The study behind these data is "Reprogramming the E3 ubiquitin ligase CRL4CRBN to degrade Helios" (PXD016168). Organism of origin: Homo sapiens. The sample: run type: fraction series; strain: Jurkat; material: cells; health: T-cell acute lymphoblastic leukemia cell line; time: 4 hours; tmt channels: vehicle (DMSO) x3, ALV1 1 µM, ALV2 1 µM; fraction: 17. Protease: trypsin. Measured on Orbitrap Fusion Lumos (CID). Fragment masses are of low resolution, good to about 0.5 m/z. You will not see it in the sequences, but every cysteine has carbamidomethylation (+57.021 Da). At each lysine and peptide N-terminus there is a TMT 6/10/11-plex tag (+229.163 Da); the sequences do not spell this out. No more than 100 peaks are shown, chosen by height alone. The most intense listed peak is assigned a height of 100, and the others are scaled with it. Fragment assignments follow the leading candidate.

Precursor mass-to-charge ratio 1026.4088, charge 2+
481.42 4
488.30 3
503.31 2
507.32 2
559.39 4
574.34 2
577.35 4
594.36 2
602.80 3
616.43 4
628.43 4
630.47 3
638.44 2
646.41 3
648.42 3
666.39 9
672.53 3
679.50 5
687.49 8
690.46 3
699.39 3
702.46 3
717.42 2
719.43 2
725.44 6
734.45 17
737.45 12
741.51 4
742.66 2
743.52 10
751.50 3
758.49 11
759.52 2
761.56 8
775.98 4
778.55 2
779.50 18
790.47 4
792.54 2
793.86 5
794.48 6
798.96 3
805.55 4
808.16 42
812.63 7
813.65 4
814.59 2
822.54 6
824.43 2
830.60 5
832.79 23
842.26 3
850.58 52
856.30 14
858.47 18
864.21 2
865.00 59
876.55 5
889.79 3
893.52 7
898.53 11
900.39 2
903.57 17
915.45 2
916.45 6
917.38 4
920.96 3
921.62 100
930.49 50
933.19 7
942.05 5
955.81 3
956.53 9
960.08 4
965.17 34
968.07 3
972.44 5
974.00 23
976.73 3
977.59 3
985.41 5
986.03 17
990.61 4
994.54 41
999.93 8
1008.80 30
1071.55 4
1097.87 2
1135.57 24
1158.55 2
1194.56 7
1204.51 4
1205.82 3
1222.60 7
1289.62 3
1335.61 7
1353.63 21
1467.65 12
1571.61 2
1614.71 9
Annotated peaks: 699.39 = y6; 1571.61 = y14; 481.42 = b3; 628.43 = b4; 743.52 = b5; 858.47 = b6; 915.45 = b7; 972.44 = b8; 1135.57 = b9; 1222.60 = b10; 1353.63 = b11; 1467.65 = b12; 734.45 = b12++; 1614.71 = b13; 808.16 = b13++; 865.00 = b14++; 930.49 = b15++; 974.00 = b16++; 900.39 = y8-NH3; 725.44 = b5-H2O; 1204.51 = b10-H2O; 1335.61 = b11-H2O; 921.62 = b15-H2O++
Top candidate: GGHM[Oxidation]DDGGYSMNFNMSS - 99%
Molecular formula: C80[13C]4H123N22[15N]O31S3
Precursor error: +0.4 ppm
Intensity explained: 45%
Cleavages seen: 14 of 16
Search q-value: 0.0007
Specificity: one end was not made by the enzyme
Residues the ladder does not order: G1-H3